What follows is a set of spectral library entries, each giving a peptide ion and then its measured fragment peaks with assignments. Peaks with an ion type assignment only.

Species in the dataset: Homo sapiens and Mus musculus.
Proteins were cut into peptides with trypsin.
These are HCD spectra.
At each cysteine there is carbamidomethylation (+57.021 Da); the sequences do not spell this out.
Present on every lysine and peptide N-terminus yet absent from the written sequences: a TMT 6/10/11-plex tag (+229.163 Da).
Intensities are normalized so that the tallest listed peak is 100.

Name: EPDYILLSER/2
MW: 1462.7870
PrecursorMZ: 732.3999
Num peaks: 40
112.087 2 imm(R-17)
136.076 5 imm(Y)
158.092 8 y1-17
175.119 56 y1
189.086 3 int. SE-28
199.181 3 int. IL-28
213.086 6 int. PD
217.081 8 int. SE
227.174 4 int. IL
230.170 87 intact tag
277.155 2 int. YI
287.134 4 y2-17
304.161 4 y2
331.218 68 a1
359.213 96 b1
374.166 10 y3-17
376.150 20 int. PDY
391.193 10 y3
456.265 3 b2
487.250 5 y4-17
489.233 12 int. PDYI
504.277 10 y4
571.292 58 b3
599.354 3 y5-18
617.364 8 y5
706.362 5 a4
723.397 13 precursor-18(2+)
730.439 9 y6
734.355 41 b4
819.446 6 a5
847.438 48 b5
893.507 63 y7
932.528 5 a6
960.520 32 b6
1008.533 7 y8
1073.603 13 b7
1087.577 3 y9-18
1088.565 4 y9-17
1105.585 100 y9
1160.637 4 b8
Est. probability: 99%

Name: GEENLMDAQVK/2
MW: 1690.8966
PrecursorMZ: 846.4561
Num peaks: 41
228.135 2 int. NL
230.170 100 intact tag
247.075 2 int. MD
259.197 4 a1
287.192 12 b1
315.131 3 int. DAQ
359.248 2 y1-17
376.276 78 y1
388.240 16 a2
416.235 23 b2
475.344 27 y2
517.283 11 a3
545.276 24 b3
585.393 2 y3-18
586.376 4 y3-17
603.403 11 y3
631.326 9 a4
657.417 2 y4-17
659.319 44 b4
674.440 52 y4
744.409 22 a5
772.405 34 b5
789.465 15 y5
837.452 8 precursor-18(2+)
837.945 13 precursor-17(2+)
875.447 3 a6
903.444 16 b6
920.501 19 y6
1000.454 2 b7-18
1001.445 4 b7-17
1018.470 63 b7
1033.590 5 y7
1061.508 2 a8
1089.506 19 b8
1147.632 6 y8
1189.569 6 a9
1199.548 2 b9-18
1217.564 26 b9
1276.679 3 y9
1288.636 2 a10
1316.640 11 b10
Est. probability: 99%

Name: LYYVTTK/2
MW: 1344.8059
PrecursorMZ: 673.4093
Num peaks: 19
136.075 6 imm(Y)
230.170 100 intact tag
299.138 2 int. YY-28
315.260 27 a1
327.131 3 int. YY
343.255 41 b1
376.276 29 y1
477.323 17 y2
506.318 30 b2
578.372 35 y3
641.380 12 a3
669.383 30 b3
677.440 23 y4
768.448 18 b4
840.505 23 y5
869.494 7 b5
952.533 4 b6-18
970.539 2 b6
1003.567 19 y6
Est. probability: 99%

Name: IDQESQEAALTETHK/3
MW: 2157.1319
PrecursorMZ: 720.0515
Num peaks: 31
110.071 15 imm(H)
230.170 79 intact tag
257.171 15 y2(2+)
307.695 12 y3(2+)
315.259 4 a1
343.255 7 b1
345.143 5 int. QES
363.211 3 y4-18(2+)
376.275 74 y1
422.742 5 y5(2+)
458.281 18 b2
513.334 36 y2
586.338 20 b3
614.382 27 y3
687.386 100 a4
698.354 3 b4-17
714.380 4 precursor-17(3+)
715.383 38 b4
725.413 6 y4-18
743.422 12 y4
784.398 10 b5-18
844.471 26 y5
902.480 3 a6
912.456 4 b6-18
930.472 18 b6
957.555 10 y6
1028.585 10 y7
1059.513 12 b7
1130.546 13 b8
1201.586 15 b9
1314.682 4 b10
Est. probability: 99%